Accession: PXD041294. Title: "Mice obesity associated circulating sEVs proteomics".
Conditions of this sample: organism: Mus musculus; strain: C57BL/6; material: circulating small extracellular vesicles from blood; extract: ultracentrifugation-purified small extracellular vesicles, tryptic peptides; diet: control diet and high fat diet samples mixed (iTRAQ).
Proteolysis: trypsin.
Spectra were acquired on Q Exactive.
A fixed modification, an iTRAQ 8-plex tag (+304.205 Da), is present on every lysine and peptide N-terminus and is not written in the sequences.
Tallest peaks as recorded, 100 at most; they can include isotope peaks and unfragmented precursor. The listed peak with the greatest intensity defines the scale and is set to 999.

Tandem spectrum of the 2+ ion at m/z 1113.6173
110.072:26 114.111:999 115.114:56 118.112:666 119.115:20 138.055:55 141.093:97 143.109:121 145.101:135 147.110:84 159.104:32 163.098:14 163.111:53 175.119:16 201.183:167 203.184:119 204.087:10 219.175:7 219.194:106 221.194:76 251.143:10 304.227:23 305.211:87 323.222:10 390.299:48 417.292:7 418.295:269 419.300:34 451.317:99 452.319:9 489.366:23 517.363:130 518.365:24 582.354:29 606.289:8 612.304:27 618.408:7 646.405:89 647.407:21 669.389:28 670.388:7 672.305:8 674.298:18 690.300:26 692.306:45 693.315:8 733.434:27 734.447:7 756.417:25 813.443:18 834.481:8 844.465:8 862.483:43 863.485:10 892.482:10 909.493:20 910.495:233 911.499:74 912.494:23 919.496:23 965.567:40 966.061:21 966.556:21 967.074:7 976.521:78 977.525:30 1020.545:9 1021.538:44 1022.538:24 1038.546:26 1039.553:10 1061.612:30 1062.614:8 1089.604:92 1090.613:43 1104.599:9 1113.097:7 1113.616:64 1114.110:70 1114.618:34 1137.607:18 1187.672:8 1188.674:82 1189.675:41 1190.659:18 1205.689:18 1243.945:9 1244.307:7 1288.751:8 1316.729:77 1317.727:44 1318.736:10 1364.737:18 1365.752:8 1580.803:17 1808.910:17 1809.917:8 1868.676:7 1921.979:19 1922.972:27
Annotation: y(1) +K at 451.317, y(2) +M at 582.354, y(3) +S at 669.389, y(4) +S at 756.417, y(5) +G at 813.443, y(6) +P at 910.495, y(7) +Q at 1038.546, y(8) +V at 1137.607, y(11) +GGL at 1364.737, y(13) +SE at 1580.803, y(15) +VE at 1808.910, b(1) +L at 418.295, b(2) +V at 517.363, b(3) +E at 646.405, b(4) +S at 733.434, b(5) +E at 862.483, b(6) +G at 919.496, b(7) +G at 976.521, b(8) +L at 1089.604, b(9) +V at 1188.674, b(10) +Q at 1316.729, y(6)-H2O at 892.482, y(7)-H2O at 1020.545, y(7)-NH3 at 1021.538, b(5)-H2O at 844.465, a(1) at 390.299, a(2) at 489.366, a(3) at 618.408, a(5) at 834.481, a(8) at 1061.612, prec-H2O++ at 1104.599, prec++ at 1113.616, whole tag at 305.211, reporter at 114.111, reporter at 115.114, reporter at 118.112, reporter at 119.115, b(1) M+1 at 419.300, y(1) M+1 at 452.319, b(2) M+1 at 518.365, b(3) M+1 at 647.407, y(3) M+1 at 670.388, b(5) M+1 at 863.485, y(6) M+1 at 911.499, y(6) M+2 at 912.494, b(7) M+1 at 977.525, y(7)-NH3 M+1 at 1022.538, y(7) M+1 at 1039.553, a(8) M+1 at 1062.614, b(8) M+1 at 1090.613, prec++ M+1 at 1114.110, prec++ M+2 at 1114.618, b(9) M+1 at 1189.675, b(10) M+1 at 1317.727, b(10) M+2 at 1318.736, y(15) M+1 at 1809.917
Possible peptides: {"LVESEGGLVQPGSSMK": "99%"}
PTMs: only the fixed ones; Molecular formula: C82[13C]14H164N24[15N]2O31S; Matched intensity: 72%; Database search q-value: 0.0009; Residues the ladder does not order: none